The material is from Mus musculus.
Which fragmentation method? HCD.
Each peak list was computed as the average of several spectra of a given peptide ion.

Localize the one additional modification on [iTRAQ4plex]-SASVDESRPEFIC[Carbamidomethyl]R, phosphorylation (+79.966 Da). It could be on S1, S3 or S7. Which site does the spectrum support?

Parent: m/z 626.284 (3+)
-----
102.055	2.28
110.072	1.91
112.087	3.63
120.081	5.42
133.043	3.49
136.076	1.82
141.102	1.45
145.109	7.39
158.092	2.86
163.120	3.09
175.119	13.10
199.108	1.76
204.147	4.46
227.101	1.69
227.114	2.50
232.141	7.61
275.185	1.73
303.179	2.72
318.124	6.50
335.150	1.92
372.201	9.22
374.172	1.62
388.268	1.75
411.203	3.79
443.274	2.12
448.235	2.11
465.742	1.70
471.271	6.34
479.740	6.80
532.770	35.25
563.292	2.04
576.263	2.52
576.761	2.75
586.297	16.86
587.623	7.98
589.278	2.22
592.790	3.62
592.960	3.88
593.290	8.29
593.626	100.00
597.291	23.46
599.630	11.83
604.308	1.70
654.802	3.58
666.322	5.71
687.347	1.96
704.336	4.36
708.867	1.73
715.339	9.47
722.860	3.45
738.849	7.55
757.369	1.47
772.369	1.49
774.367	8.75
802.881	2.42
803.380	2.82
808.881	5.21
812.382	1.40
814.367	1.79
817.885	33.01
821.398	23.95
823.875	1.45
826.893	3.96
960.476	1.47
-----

[iTRAQ4plex]-SAS[Phospho]VDESRPEFIC[Carbamidomethyl]R, with S3 as the site. b1 at 232.141 and b2 at 303.179: consistent with S3, not with S1. Checked against y8 2+ at 532.770, y9 2+ at 597.291 and y11 2+ at 704.336: S3 fits, no fit for S7.

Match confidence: 0.99
Assigned peaks: 102.055 -> imm E; 112.087 -> imm R-NH3; 120.081 -> imm F; 133.043 -> imm C(cam); 145.109 -> intact tag; 158.092 -> y1-NH3; 175.119 -> y1; 199.108 -> internal PE-CO; 204.147 -> a1; 227.101 -> internal PE; 232.141 -> b1; 275.185 -> a2; 303.179 -> b2; 318.124 -> y2-NH3; 335.150 -> y2; 372.201 -> b3-H3PO4; 374.172 -> internal PEF; 411.203 -> y6 2+; 448.235 -> y3; 471.271 -> b4-H3PO4; 479.740 -> b8-H3PO4 2+; 532.770 -> y8 2+; 586.297 -> b5-H3PO4; 592.790 -> b10-H3PO4 2+; 593.626 -> parent-H3PO4 3+; 597.291 -> y9 2+; 654.802 -> y10 2+; 666.322 -> b11-H3PO4 2+; 704.336 -> y11 2+; 715.339 -> b6-H3PO4; 722.860 -> b12-H3PO4 2+; 738.849 -> y12-H3PO4 2+; 774.367 -> y13-H3PO4 2+; 802.881 -> b13-H3PO4 2+; 803.380 -> y6-H2O; 821.398 -> y6; 960.476 -> y7-NH3